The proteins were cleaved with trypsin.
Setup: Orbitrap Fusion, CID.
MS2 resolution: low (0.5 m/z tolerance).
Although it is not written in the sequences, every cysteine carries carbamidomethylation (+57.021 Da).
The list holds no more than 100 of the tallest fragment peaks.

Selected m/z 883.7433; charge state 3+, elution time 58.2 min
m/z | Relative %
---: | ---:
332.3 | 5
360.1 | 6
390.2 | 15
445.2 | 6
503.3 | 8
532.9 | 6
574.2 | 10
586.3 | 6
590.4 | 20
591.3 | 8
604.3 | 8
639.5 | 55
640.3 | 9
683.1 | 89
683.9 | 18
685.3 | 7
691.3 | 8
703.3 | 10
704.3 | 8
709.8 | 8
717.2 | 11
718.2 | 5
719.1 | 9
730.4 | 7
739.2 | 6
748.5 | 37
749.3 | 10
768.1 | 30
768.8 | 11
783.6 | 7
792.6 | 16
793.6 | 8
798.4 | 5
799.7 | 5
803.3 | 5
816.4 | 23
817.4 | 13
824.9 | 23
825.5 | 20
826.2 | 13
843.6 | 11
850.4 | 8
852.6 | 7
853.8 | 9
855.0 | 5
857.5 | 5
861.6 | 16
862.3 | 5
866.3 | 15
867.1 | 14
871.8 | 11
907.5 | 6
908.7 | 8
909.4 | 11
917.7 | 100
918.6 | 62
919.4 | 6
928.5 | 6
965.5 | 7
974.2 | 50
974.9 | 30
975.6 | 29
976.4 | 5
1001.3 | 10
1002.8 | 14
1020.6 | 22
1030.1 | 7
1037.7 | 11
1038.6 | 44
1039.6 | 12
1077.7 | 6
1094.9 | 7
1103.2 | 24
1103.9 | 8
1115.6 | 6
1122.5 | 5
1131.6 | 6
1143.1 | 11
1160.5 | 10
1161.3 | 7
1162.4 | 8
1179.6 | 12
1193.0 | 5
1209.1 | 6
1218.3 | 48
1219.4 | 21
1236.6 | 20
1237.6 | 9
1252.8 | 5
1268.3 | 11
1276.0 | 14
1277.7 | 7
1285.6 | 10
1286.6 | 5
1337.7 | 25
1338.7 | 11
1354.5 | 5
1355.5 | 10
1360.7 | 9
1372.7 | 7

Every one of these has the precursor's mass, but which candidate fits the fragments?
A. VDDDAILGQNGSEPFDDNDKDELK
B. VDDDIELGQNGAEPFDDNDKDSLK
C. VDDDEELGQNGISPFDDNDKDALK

Best fit: C
b and y ions with a match: 8 for A, 8 for B and 24 for C.

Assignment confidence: confident
Assigned peaks:
m/z 803.3: y7
m/z 1277.7: y11
m/z 639.5: y11++
m/z 683.1: y12++
m/z 768.1: y14++
m/z 824.9: y15++
m/z 917.7: y17++
m/z 974.2: y18++
m/z 1103.2: y20++
m/z 1218.3: y22++
m/z 1276.0: y23++
m/z 445.2: b4
m/z 703.3: b6
m/z 816.4: b7
m/z 1001.3: b9
m/z 1115.6: b10
m/z 1285.6: b12
m/z 1372.7: b13
m/z 866.3: b16++
m/z 685.3: b6-H2O
m/z 798.4: b7-H2O
m/z 1354.5: b13-H2O
m/z 574.2: b5 or y5
m/z 1038.6: y19++ or b19++
m/z 1160.5: y21++ or b21++
m/z 817.4: b7 iso1
m/z 1286.6: b12 iso1